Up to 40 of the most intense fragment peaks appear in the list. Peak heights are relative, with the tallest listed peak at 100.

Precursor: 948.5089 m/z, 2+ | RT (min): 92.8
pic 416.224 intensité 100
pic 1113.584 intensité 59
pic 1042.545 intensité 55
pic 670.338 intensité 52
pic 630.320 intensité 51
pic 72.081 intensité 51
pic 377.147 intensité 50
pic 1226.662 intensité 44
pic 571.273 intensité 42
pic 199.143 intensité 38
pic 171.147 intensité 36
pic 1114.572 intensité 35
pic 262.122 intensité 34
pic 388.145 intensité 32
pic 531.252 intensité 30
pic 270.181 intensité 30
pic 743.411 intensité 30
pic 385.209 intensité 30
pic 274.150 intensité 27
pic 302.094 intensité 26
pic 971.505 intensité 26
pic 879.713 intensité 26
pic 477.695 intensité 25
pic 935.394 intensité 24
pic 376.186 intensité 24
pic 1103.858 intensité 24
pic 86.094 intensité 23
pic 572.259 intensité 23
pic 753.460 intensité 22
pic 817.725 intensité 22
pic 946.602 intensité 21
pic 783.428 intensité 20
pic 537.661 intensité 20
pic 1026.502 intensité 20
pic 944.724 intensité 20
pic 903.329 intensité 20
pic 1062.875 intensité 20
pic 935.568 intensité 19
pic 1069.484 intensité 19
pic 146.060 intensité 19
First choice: VVADADVLAADLLVDGPSR
P(correct): 99%
Mods: none
Formula: C82H138N22O29
Monoisotopic mass: 1895.0000 Da
Precursor mass error: +1.7 ppm
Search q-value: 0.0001
From protein: PIN domain-containing protein (HFX_1983, I3R616)
Precursor neutral mass: 1895.003 Da
What each peak is:
  72.081 immonium V
  86.094 immonium L/I
  171.147 a2+
  199.143 b2+
  270.181 b3+
  385.209 b4+
  416.224 y4+
  531.252 y5+
  571.273 b6+
  630.320 y6+
  670.338 b7+
  743.411 y7+
  783.428 b8+
  971.505 y9+
  1042.545 y10+
  1113.584 y11+
  1226.662 y12+

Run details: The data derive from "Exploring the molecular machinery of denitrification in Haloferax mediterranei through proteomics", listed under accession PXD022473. The sample under study is from Haloferax mediterranei ATCC 33500. Experimental condition: strain: R-4 (ATCC 33500); material: membrane fraction (detergent micelles); genotype: wild type; treatment: anaerobic with 50 mM nitrate (denitrifying); time: 6 days anaerobic incubation; medium: 20% salt water with 0.5% yeast extract; extract: Triton X-100 solubilised membrane proteins; method: reversed-phase peptide LC, positive ESI QTOF, Auto MS/MS. Digest: trypsin. Fragment ions were generated by CID.